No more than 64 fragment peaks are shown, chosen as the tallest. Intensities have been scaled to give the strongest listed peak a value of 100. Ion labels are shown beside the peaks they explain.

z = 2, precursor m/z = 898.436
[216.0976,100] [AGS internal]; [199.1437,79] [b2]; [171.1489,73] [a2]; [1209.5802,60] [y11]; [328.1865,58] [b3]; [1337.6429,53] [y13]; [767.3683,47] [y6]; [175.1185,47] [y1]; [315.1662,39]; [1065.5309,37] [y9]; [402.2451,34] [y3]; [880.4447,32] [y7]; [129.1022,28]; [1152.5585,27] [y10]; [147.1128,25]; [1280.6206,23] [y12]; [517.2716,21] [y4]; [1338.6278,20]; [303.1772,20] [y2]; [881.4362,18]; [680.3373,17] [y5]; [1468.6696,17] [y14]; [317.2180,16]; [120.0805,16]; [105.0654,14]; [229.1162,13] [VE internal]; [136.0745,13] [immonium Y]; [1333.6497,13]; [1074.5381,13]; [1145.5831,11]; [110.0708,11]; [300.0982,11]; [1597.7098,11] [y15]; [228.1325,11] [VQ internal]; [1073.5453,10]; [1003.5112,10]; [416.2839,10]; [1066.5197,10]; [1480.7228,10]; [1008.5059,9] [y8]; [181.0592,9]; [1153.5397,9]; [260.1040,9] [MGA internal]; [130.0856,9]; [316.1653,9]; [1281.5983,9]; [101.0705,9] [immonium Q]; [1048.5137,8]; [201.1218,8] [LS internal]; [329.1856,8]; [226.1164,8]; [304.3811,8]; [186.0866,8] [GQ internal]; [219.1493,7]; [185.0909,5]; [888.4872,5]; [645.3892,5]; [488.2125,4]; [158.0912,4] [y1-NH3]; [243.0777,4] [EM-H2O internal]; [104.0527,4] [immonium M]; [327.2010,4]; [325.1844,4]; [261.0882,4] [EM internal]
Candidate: VVEMGAGSGQLSYDVQR [high]
Molecular formula: C75H122N22O27S; Monoisotopic mass: 1794.8570 Da; Observed mass: 1794.857 Da; Residues whose order the peaks leave open: none

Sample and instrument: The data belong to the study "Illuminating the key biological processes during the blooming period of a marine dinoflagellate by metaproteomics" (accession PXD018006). The sample comes from Prorocentrum donghaiense. Recorded for this sample: material: cells (field phytoplankton); setting: coastal sea, dinoflagellate bloom area; extract: tryptic peptides, high-pH reversed-phase fraction. The protease used was trypsin. Instrument: Q Exactive HF; fragmentation: HCD.